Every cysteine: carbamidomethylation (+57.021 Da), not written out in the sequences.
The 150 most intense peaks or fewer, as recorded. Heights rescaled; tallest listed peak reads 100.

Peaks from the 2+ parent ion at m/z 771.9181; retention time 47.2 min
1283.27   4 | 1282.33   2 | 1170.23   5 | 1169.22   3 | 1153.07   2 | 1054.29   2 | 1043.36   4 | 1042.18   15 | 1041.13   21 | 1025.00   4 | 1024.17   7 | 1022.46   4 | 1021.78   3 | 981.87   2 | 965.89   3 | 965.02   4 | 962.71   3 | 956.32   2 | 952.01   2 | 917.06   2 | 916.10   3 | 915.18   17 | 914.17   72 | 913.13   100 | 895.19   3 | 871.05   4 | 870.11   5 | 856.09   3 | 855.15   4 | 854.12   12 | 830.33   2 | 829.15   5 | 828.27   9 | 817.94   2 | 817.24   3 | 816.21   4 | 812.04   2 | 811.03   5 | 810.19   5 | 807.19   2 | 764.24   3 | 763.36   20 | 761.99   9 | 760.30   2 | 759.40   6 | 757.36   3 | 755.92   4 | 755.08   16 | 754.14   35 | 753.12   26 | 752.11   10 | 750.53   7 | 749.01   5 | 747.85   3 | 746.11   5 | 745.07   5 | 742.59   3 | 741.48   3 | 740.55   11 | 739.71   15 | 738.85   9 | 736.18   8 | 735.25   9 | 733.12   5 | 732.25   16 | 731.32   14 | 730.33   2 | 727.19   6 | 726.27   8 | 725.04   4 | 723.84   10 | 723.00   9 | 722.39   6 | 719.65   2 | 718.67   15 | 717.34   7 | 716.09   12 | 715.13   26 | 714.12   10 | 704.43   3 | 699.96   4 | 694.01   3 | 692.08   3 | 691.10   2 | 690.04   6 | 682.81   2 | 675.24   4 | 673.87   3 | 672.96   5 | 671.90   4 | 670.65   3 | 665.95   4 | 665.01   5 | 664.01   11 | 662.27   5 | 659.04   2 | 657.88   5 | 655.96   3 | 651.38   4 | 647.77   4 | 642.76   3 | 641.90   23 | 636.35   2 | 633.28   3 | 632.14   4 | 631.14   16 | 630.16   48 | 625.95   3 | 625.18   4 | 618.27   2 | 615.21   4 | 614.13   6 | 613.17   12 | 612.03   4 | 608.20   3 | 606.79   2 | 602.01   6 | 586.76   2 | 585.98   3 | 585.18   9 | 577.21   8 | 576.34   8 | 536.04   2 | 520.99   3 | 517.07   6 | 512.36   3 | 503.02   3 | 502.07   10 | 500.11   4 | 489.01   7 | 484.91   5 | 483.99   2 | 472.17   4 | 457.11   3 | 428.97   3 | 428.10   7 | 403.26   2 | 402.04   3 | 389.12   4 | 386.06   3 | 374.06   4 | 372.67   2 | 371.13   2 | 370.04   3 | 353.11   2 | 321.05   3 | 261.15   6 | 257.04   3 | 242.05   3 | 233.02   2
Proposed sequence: IFLQQPTPESNLR (confidence 99%)
Chemical formula: C69H111N19O21
Precursor error: +0.9 ppm
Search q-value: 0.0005
Observed mass: 1541.822 Da
Identified fragments: [(233.02, "a2"), (374.06, "b3"), (402.04, "y3"), (483.99, "b4-H2O"), (489.01, "y4"), (502.07, "b4"), (503.02, "b4 iso1"), (585.18, "y10²⁺"), (612.03, "b5-H2O"), (613.17, "b5-NH3"), (614.13, "b5-NH3 iso1"), (630.16, "b5"), (631.14, "b5 iso1"), (641.90, "y11²⁺"), (715.13, "y6"), (716.09, "y6 iso1"), (810.19, "b7-H2O"), (816.21, "y7"), (817.24, "y7 iso1"), (828.27, "b7"), (829.15, "b7 iso1"), (895.19, "y8-H2O"), (913.13, "y8"), (914.17, "y8 iso1"), (1041.13, "y9"), (1042.18, "y9 iso1"), (1054.29, "b9")]

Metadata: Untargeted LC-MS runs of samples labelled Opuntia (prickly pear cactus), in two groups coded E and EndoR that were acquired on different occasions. The peptides come from proteins digested with trypsin. Peptides were fragmented with CID. Fragment tolerance: 0.5 m/z.